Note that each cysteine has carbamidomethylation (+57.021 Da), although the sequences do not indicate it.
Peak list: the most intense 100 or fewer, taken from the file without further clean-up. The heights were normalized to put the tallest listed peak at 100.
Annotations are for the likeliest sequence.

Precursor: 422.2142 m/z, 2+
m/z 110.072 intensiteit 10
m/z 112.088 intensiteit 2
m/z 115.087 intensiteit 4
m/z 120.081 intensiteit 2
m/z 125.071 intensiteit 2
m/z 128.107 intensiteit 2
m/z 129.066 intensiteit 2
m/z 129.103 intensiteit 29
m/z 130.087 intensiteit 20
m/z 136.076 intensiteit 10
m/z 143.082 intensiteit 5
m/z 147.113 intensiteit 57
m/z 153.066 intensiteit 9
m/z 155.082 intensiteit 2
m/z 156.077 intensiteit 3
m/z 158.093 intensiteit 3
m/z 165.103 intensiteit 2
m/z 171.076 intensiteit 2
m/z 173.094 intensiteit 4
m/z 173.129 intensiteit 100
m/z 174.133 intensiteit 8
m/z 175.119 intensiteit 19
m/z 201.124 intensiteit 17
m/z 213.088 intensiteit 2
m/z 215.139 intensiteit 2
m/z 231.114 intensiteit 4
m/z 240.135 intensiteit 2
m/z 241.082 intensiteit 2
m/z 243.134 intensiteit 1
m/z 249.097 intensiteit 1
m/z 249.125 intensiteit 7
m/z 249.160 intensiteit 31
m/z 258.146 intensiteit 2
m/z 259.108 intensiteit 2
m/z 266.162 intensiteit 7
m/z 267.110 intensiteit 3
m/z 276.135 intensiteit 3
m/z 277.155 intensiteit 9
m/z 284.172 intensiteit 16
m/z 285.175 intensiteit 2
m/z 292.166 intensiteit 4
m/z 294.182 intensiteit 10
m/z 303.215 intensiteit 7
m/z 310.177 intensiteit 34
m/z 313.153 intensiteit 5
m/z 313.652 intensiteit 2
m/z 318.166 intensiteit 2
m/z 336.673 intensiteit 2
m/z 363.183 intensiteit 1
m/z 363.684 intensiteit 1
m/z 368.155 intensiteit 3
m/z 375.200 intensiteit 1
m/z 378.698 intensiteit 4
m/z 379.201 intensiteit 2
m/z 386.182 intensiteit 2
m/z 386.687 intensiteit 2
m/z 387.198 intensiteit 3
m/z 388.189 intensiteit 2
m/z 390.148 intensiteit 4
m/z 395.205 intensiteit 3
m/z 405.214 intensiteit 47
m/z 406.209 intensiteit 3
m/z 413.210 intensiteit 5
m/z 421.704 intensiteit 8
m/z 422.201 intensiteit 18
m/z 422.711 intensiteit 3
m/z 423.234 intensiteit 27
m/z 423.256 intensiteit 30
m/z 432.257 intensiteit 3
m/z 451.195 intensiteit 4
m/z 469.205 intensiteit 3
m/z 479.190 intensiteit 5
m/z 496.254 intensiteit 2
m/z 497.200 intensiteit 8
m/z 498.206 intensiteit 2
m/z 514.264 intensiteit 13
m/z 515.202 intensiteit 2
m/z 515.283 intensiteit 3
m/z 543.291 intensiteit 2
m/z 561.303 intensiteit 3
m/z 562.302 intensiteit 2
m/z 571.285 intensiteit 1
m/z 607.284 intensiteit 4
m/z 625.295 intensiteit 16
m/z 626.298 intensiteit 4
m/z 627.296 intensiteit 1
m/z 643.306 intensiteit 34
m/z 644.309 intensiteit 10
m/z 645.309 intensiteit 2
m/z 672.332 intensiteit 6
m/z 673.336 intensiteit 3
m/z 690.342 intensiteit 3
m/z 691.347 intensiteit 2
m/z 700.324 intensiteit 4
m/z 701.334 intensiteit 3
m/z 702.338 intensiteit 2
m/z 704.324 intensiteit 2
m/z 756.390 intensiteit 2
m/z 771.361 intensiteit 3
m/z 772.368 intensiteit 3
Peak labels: 147.113 y_1, 284.172 y_2, 514.264 y_4, 643.306 y_5, 756.390 y_6, 378.698 y_6²⁺, 201.124 b_2, 129.103 y_1-H2O, 130.087 y_1-NH3, 266.162 y_2-H2O, 395.205 y_3-H2O, 496.254 y_4-H2O, 249.125 y_4-NH3²⁺, 625.295 y_5-H2O, 313.153 y_5-H2O²⁺, 173.129 a_2, 215.139 internal LE-CO, 243.134 internal LE, 249.097 internal EH-H2O, 267.110 internal EH, 368.155 internal TEH, 497.200 internal ETEH, 110.072 Imm-H, 174.133 a_2+i, 285.175 y_2+i, 313.652 y_5-H2O²⁺+i, 379.201 y_6²⁺+i, 498.206 internal ETEH+i, 626.298 y_5-H2O+i, 627.296 y_5-H2O+2i, 644.309 y_5+i, 645.309 y_5+2i
Best match: SLETEHK
Probability correct: 0.99
PTMs: none | Molecular formula: C35H58N10O14 | Calculated mass: 842.4134 Da | Error: +0.5 ppm | Intensity explained: 49% | Cleavages seen: 5 of 6 | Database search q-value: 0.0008 | Protein match: Dolichyl-diphosphooligosaccharide--protein glycosyltransferase subunit 1 (RPN1, P04843) | Precursor neutral mass: 842.414 Da | Stretches of unproven order: T4-E5

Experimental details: Source species: Homo sapiens. Recorded for this sample: strain: BT-549; material: cells; genotype: Flag-STING expression; treatment: anti-Flag immunoprecipitation. Protein digestion was performed with trypsin. Which instrument and fragmentation? LTQ Orbitrap Elite and HCD.